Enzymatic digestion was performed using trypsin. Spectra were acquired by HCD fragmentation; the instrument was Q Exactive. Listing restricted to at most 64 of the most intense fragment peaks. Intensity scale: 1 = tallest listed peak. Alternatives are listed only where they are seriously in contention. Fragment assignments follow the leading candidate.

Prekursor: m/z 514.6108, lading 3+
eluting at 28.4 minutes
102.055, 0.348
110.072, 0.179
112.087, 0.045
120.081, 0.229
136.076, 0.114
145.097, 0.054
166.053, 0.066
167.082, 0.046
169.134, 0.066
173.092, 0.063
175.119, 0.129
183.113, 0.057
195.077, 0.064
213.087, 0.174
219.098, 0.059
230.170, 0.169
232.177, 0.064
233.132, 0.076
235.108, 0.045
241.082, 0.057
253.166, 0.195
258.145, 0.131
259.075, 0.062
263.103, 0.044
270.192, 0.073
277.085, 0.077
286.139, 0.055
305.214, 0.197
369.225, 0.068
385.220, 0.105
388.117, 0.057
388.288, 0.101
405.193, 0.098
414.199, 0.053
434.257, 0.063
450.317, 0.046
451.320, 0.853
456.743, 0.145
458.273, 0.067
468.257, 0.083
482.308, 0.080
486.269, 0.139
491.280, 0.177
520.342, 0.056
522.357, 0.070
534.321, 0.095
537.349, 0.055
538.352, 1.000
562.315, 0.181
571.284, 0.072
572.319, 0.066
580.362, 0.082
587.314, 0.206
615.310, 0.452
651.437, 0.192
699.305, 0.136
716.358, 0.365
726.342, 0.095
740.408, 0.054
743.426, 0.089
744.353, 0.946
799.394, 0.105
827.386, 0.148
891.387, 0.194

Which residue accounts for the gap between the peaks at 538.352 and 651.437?
The residue mass of leucine or isoleucine (L/I) is 113.084, which matches the gap of 113.085.

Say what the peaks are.
102.06: imm E
112.09: imm R-NH3
253.17: b2-NH3
259.08: internal EM[Oxidation]-H2O
270.19: b2
277.09: internal EM[Oxidation]
305.21: whole tag
385.22: b3
451.32: y1
458.27: a4
468.26: b4-H2O
486.27: b4
520.34: y2-H2O
538.35: y2
587.31: a5
615.31: b5
651.44: y3
716.36: a6
726.34: b6-H2O
744.35: b6
827.39: b7-CH4SO
891.39: b7

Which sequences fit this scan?
#1 LRDTEEM[Oxidation]LSK[TMTpro]	0.99

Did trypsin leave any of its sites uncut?
1 missed: after R2.

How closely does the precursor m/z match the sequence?
That is an error of +0.9 ppm, since the calculated m/z is 514.6103.